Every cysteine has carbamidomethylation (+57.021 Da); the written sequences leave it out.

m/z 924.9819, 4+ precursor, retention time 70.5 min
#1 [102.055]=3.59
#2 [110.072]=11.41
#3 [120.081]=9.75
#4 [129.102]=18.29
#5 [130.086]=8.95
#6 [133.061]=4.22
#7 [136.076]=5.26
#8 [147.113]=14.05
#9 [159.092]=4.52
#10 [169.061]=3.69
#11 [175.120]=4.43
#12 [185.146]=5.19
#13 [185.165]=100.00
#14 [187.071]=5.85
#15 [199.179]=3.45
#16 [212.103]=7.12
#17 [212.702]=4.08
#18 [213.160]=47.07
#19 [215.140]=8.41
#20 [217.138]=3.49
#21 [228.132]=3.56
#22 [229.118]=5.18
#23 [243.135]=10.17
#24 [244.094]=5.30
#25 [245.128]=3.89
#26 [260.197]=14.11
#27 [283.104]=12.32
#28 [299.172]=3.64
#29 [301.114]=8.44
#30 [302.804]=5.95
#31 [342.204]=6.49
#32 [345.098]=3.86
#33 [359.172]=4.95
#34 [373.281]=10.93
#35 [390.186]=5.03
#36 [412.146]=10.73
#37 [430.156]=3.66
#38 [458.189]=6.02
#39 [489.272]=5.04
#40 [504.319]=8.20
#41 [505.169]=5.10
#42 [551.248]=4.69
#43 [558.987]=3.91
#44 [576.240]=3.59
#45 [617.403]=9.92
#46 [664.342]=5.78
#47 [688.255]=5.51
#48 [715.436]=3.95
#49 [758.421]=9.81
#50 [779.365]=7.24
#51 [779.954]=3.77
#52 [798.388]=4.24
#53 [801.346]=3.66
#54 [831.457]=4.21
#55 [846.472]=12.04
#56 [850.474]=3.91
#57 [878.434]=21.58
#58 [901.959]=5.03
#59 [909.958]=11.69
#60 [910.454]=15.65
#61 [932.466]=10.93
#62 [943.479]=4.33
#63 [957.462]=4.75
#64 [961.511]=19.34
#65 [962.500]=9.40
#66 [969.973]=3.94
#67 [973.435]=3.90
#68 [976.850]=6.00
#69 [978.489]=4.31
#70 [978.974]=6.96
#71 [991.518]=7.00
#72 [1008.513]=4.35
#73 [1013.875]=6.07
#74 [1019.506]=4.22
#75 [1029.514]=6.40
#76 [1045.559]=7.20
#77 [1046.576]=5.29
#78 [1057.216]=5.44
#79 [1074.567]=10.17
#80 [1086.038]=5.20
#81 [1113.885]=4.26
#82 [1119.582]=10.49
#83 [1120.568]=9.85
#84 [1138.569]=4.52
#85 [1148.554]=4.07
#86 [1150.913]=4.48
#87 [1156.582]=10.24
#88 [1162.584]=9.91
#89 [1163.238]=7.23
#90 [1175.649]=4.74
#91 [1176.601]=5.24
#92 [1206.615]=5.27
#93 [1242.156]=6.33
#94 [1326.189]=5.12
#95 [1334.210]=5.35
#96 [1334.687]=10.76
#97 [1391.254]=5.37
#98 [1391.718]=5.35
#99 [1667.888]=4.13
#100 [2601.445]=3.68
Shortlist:
* VLEGNEQFINAAKIITHPNFNGNTLDNDIMLIK (prob. 90%)
Modifications: none | Theoretical neutral mass: 3695.8981 Da | Explained intensity: 49% | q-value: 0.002 | Protein: Trypsin (P00761) | Organism: Sus scrofa | Neutral mass: 3695.898 Da
Fragment ions:
| m/z | ion |
|---|---|
| 147.113 | y(1) |
| 260.197 | y(2) |
| 373.281 | y(3) |
| 504.319 | y(4) |
| 617.403 | y(5) |
| 846.472 | y(7) |
| 961.511 | y(8) |
| 1074.567 | y(9) |
| 1175.649 | y(10) |
| 909.958 | y(16)++ |
| 978.489 | y(17)++ |
| 1334.210 | y(24)++ |
| 213.160 | b(2) |
| 342.204 | b(3) |
| 1045.559 | b(19)++ |
| 129.102 | y(1)-H2O |
| 130.086 | y(1)-NH3 |
| 943.479 | y(8)-H2O |
| 969.973 | y(17)-NH3++ |
| 185.165 | a(2) |
| 283.104 | internal EGN-H2O |
| 299.172 | internal INA |
| 301.114 | internal EGN |
| 359.172 | internal PNF |
| 430.156 | internal EGNE |
| 458.189 | internal LDND |
| 102.055 | imm. E |
| 110.072 | imm. H |
| 120.081 | imm. F |
| 910.454 | y(16)++ iso1 |

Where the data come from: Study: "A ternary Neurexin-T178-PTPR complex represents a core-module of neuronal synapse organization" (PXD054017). The study's record names Mus musculus and Rattus norvegicus. Enzyme: trypsin.